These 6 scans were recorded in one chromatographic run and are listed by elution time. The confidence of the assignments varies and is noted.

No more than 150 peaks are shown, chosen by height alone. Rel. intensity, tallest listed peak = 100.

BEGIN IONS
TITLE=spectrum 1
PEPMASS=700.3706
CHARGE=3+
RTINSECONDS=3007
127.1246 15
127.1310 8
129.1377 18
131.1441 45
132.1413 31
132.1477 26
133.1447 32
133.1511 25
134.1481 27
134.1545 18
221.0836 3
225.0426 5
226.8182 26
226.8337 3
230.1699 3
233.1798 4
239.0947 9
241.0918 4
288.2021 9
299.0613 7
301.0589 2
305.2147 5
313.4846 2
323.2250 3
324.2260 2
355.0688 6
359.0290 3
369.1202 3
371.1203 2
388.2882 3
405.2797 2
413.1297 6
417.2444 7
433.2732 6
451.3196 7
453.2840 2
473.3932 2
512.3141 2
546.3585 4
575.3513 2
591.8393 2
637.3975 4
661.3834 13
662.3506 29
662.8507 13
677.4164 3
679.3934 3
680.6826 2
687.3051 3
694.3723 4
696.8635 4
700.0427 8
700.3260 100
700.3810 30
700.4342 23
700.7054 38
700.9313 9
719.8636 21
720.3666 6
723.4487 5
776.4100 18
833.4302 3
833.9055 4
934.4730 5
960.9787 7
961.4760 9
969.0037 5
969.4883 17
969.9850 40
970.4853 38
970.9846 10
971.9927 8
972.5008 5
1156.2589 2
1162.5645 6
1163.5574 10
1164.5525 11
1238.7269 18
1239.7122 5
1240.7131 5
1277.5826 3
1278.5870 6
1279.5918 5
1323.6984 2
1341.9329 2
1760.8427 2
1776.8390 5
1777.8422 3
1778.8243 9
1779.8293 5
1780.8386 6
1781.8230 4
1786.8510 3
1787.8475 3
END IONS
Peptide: [+304.2071]-QLDN[+0.9840]GQSREEWK[+304.2071] - 0.99
Order taken from the database: Q6-E10
Fragment assignments:
mz,ion
451.3196,y1
637.3975,y2
1323.6984,y8
662.3506,y8(2+)
719.8636,y9(2+)
433.2732,b1
546.3585,b2
661.3834,b3
776.4100,b4
833.4302,b5
405.2797,a1
694.3723,precursor-18(3+)
305.2147,cleaved tag
127.1246,reporter ion
127.1310,reporter ion
129.1377,reporter ion
131.1441,reporter ion
132.1413,reporter ion
132.1477,reporter ion
133.1447,reporter ion
133.1511,reporter ion
134.1481,reporter ion
134.1545,reporter ion
662.8507,y8(2+) iso1
720.3666,y9(2+) iso1

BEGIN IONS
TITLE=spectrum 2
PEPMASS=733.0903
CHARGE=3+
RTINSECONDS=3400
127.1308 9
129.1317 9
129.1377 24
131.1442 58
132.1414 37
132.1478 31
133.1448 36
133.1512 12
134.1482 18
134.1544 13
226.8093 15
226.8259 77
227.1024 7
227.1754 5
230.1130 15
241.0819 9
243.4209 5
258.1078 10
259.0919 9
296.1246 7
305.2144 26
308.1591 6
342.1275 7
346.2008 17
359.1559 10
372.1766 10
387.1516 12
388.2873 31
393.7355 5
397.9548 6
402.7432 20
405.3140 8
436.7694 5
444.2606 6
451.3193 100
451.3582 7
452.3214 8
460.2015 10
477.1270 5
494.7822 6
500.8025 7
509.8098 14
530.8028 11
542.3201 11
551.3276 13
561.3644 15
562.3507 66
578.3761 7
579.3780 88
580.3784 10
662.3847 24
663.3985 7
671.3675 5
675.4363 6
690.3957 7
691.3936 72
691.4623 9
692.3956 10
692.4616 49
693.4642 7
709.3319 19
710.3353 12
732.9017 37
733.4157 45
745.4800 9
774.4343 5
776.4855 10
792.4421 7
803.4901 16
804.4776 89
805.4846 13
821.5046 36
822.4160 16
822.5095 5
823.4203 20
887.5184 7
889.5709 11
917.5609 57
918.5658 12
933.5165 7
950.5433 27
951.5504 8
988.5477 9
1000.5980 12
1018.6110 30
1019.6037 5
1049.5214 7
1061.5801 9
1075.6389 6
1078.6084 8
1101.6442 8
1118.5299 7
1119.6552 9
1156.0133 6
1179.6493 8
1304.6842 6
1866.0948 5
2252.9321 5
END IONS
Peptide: K[+304.2071]EELLTTQEELQK[+304.2071] - 0.98
Order taken from the database: K1-E2
Fragment assignments:
mz,ion
451.3193,y1
579.3780,y2
692.4616,y3
821.5046,y4
950.5433,y5
1078.6084,y6
1179.6493,y7
562.3507,b2
691.3936,b3
346.2008,b3(2+)
804.4776,b4
402.7432,b4(2+)
917.5609,b5
1018.6110,b6
509.8098,b6(2+)
1119.6552,b7
561.3644,y2-18
675.4363,y3-17
803.4901,y4-18
933.5165,y5-17
1061.5801,y6-17
530.8028,y6-18(2+)
393.7355,b4-18(2+)
1000.5980,b6-18
500.8025,b6-18(2+)
1101.6442,b7-18
551.3276,b7-18(2+)
405.3140,a1
663.3985,a3
776.4855,a4
889.5709,a5
227.1754,int LL
230.1130,int TQ
241.0819,int EE-18
258.1078,int QE
259.0919,int EE
359.1559,int TQE
372.1766,int EEL
387.1516,int QEE
460.2015,int TTQE
305.2144,cleaved tag
127.1308,reporter ion
129.1317,reporter ion
129.1377,reporter ion
131.1442,reporter ion
132.1414,reporter ion
132.1478,reporter ion
133.1448,reporter ion
133.1512,reporter ion
134.1482,reporter ion
134.1544,reporter ion
452.3214,y1 iso1
580.3784,y2 iso1
692.3956,b3 iso1
693.4642,y3 iso1
805.4846,b4 iso1
822.5095,y4 iso1
918.5658,b5 iso1
951.5504,y5 iso1

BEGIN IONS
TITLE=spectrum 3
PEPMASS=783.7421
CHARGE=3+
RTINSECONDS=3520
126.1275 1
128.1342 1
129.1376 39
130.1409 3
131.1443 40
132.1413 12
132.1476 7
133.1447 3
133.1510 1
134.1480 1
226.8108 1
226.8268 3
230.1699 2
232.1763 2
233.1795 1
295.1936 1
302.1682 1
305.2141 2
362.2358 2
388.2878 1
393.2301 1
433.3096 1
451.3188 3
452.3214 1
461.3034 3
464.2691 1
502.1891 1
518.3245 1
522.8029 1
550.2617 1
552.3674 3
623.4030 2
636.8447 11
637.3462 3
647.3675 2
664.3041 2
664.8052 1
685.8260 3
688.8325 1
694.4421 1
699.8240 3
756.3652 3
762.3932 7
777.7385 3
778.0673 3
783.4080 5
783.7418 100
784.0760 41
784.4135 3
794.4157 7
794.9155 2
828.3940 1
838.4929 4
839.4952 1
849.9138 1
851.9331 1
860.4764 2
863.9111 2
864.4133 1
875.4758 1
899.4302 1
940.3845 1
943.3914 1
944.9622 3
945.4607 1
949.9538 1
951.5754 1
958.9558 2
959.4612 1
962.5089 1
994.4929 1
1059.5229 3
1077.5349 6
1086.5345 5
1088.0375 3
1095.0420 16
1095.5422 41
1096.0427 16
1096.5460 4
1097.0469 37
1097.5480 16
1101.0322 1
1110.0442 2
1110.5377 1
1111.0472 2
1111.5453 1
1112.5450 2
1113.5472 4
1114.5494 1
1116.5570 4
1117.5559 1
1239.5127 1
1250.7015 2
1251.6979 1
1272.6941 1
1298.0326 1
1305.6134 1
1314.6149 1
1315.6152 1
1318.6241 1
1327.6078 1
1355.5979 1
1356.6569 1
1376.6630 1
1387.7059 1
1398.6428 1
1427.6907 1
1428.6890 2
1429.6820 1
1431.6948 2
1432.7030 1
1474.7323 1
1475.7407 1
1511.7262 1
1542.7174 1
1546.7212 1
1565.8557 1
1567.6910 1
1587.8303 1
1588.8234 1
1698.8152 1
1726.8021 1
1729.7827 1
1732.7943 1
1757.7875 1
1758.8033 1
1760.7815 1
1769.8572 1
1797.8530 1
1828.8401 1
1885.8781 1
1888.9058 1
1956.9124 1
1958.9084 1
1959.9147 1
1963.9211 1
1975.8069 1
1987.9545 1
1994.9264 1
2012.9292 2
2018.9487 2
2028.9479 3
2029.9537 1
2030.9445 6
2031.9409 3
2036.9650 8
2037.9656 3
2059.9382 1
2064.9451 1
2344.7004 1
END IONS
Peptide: no peptide assigned

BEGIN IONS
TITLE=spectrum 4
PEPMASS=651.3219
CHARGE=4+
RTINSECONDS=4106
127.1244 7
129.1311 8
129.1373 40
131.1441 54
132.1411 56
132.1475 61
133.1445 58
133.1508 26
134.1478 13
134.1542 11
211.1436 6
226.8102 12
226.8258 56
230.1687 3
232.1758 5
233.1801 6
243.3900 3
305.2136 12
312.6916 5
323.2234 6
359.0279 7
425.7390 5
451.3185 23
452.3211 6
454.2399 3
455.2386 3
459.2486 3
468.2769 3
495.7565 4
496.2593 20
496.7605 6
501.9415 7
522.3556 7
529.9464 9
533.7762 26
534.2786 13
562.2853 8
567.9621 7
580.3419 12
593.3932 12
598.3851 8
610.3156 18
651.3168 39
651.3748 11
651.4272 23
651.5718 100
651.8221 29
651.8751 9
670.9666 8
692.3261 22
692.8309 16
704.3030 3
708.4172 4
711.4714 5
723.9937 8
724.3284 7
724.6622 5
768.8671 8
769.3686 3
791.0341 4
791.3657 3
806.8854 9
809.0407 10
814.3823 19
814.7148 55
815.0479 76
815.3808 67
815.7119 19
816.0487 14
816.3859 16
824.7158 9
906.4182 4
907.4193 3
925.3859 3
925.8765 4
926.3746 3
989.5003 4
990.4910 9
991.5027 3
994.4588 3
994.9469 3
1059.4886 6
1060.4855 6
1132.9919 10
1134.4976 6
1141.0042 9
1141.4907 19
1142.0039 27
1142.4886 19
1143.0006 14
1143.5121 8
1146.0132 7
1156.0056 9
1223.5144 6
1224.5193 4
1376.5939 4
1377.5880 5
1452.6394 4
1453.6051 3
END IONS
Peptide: [+304.2071]-YRPETDMADLDNFDAAK[+304.2071] plus a sodium ion in place of a proton (+21.982 Da), site not determined - 0.90
Fragment assignments:
mz,ion
451.3185,y1
522.3556,y2
593.3932,y3
496.2593,y6(2+)
610.3156,y8(2+)
768.8671,y11(2+)
468.2769,b1
312.6916,b2(2+)
425.7390,b4(2+)
533.7762,b6(2+)
692.3261,b9(2+)
1059.4886,y16-17(2+)
651.3168,precursor(4+)
305.2136,cleaved tag
127.1244,reporter ion
129.1311,reporter ion
129.1373,reporter ion
131.1441,reporter ion
132.1411,reporter ion
132.1475,reporter ion
133.1445,reporter ion
133.1508,reporter ion
134.1478,reporter ion
134.1542,reporter ion
452.3211,y1 iso1
496.7605,y6(2+) iso1
534.2786,b6(2+) iso1
651.5718,precursor(4+) iso1
651.8221,precursor(4+) iso2
692.8309,b9(2+) iso1
769.3686,y11(2+) iso1

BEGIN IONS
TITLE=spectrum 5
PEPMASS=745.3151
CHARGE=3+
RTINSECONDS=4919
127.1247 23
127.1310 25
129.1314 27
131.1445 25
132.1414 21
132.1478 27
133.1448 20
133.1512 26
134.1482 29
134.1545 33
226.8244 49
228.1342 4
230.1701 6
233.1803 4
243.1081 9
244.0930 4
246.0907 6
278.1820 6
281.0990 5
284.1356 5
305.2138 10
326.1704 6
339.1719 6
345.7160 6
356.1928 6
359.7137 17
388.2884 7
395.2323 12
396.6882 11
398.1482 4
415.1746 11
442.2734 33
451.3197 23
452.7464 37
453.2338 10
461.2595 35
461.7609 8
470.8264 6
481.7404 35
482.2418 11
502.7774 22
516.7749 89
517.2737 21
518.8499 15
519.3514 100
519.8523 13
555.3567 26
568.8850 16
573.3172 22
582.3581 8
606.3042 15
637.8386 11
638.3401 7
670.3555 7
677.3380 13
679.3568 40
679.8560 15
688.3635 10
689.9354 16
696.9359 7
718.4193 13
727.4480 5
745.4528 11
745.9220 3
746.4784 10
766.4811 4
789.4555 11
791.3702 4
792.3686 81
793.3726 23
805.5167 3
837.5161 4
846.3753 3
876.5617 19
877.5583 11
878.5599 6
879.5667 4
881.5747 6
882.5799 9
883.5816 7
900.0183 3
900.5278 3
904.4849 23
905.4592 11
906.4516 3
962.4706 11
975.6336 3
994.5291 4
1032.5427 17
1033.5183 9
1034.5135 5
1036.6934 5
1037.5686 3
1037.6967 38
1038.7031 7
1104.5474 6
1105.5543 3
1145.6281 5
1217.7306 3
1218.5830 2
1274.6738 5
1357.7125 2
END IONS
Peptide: [+304.2071]-N[+0.9840]DAADLGAAGGMGGMGGMGGMM - 0.85; something else - 0.15
Order taken from the database: N1-A3, M12-G20
Fragment assignments:
mz,ion
281.0990,y2
606.3042,b3
677.3380,b4
792.3686,b5
905.4592,b6
962.4706,b7
1033.5183,b8
1104.5474,b9
1218.5830,b11
305.2138,cleaved tag
127.1247,reporter ion
127.1310,reporter ion
129.1314,reporter ion
131.1445,reporter ion
132.1414,reporter ion
132.1478,reporter ion
133.1448,reporter ion
133.1512,reporter ion
134.1482,reporter ion
134.1545,reporter ion
793.3726,b5 iso1
1034.5135,b8 iso1
1105.5543,b9 iso1

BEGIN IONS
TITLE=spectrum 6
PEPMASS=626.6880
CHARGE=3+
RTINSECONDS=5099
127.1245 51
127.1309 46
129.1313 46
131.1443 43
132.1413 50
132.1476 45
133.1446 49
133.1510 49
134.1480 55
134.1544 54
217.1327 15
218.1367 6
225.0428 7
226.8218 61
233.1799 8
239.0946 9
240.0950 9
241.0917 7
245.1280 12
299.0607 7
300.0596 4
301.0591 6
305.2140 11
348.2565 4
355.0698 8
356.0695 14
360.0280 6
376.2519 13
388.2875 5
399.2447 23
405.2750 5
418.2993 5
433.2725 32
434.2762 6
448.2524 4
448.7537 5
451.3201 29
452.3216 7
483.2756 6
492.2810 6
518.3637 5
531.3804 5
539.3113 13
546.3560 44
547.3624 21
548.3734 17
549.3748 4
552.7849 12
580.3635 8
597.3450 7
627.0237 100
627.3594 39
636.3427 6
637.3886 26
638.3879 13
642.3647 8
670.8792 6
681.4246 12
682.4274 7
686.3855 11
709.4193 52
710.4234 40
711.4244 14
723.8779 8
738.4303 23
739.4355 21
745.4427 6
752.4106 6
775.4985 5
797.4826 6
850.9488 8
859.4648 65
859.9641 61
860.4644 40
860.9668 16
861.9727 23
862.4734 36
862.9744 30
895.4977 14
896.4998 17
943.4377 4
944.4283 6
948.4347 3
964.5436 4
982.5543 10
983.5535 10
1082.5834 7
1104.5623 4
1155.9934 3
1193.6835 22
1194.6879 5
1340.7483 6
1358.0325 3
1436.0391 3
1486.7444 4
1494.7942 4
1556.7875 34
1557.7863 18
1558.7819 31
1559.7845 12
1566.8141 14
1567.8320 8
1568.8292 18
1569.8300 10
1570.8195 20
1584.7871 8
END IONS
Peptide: [+304.2071]-QLYWPFTGEK[+304.2071] isolated at M+1 - 0.50; [+304.2071]-QIYWPFTGEK[+304.2071] isolated at M+1 - 0.50
The I/L forms fit the peaks equally well.
Fragment assignments for the first candidate:
mz,ion
451.3201,y1
580.3635,y2
637.3886,y3
738.4303,y4
982.5543,y6
433.2725,b1
546.3560,b2
709.4193,b3
895.4977,b4
964.5436,y6-18
405.2750,a1
518.3637,a2
681.4246,a3
305.2140,cleaved tag
127.1245,reporter ion
127.1309,reporter ion
129.1313,reporter ion
131.1443,reporter ion
132.1413,reporter ion
132.1476,reporter ion
133.1446,reporter ion
133.1510,reporter ion
134.1480,reporter ion
134.1544,reporter ion
434.2762,b1 iso1
452.3216,y1 iso1
547.3624,b2 iso1
638.3879,y3 iso1
682.4274,a3 iso1
710.4234,b3 iso1
711.4244,b3 iso2
739.4355,y4 iso1
896.4998,b4 iso1
983.5535,y6 iso1

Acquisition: Proteins were subjected to digestion with trypsin. Instrument | Orbitrap Fusion Lumos.